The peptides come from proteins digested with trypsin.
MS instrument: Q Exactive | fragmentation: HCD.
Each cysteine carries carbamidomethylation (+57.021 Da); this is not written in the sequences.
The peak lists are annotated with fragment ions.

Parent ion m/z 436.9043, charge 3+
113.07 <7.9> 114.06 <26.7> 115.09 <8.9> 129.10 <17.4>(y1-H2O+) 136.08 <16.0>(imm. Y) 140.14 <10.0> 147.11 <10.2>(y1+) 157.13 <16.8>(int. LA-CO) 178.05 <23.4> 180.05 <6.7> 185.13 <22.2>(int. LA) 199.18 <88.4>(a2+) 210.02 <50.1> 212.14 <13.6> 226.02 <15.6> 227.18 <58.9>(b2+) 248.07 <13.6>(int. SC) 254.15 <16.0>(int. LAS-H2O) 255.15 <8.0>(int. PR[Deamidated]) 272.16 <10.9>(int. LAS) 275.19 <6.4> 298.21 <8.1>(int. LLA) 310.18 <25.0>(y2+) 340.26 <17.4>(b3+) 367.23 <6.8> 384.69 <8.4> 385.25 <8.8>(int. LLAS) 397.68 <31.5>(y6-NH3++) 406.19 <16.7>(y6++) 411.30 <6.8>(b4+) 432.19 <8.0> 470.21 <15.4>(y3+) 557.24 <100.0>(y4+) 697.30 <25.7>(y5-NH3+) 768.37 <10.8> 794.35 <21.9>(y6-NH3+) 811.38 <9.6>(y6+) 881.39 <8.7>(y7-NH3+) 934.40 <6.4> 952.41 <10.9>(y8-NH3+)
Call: LLLASPR[Deamidated]SCYK 90%
Molecular formula: C58H97N15O17S
Calculated mass: 1307.6908 Da
Intensity explained: 74%
Cleavages seen: 8 of 10
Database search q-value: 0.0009
Source protein: Protein-arginine deiminase type-4 (PADI4, Q9UM07)
Location: 489-499
Protein's organism: Homo sapiens
Neutral mass: 1307.691 Da
Residues the ladder does not order: P6-R7